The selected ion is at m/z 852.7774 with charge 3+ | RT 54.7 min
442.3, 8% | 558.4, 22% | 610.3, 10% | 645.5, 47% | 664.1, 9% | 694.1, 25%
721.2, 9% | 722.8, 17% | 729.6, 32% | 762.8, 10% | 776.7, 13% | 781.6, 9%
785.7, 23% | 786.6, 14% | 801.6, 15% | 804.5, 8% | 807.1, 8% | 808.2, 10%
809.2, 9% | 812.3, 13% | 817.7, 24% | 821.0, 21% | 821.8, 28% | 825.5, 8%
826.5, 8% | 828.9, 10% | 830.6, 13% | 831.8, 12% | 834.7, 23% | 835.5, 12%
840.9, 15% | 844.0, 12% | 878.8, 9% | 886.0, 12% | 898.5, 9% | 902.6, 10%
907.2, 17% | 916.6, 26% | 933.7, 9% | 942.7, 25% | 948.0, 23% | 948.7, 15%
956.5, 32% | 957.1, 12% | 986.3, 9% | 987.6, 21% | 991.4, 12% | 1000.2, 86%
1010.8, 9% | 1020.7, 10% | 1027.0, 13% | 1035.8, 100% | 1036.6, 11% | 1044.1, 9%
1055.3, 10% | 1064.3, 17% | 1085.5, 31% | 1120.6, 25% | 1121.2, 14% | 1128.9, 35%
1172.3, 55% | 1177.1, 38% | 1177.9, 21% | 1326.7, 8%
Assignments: 645.5 y7+; 801.6 y9+; 916.6 y10+; 987.6 y11+; 694.1 y14++; 729.6 y15++; 821.8 y17++; 886.0 y18++; 942.7 y19++; 1035.8 y21++; 1085.5 y22++; 1128.9 y23++; 1172.3 y24++; 1326.7 b14+; 664.1 b14++; 785.7 b16++; 821.0 b17++; 878.8 b18++; 907.2 b19++; 956.5 b20++; 1064.3 b23++; 1120.6 b24++; 1177.1 b25++; 558.4 b7+ or y6+; 1000.2 y20++ or b21++
Possible identities:
  GGVSSVADLEALARNEADGVSGAIIGK - 0.99
PTMs: none | Chemical formula: C107H182N32O40 | Calculated monoisotopic mass: 2555.3191 Da | Error: -3.4 ppm | Protein's organism: Bacillus subtilis | Specificity: one end was not made by the enzyme

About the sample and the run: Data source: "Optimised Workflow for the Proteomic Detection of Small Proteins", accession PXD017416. The origin of the sample is Bacillus subtilis subsp. subtilis str. 168. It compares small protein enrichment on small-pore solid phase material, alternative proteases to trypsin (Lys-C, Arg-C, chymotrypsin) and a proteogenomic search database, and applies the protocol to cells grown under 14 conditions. Conditions of this sample: strain: 168 trp+; material: cells (intracellular proteins); extract: Lys-C digest; method: LTQ Orbitrap Elite, CID. Protease: trypsin. The method of fragmentation was CID. The fragment scans are low resolution (about ±0.5 m/z).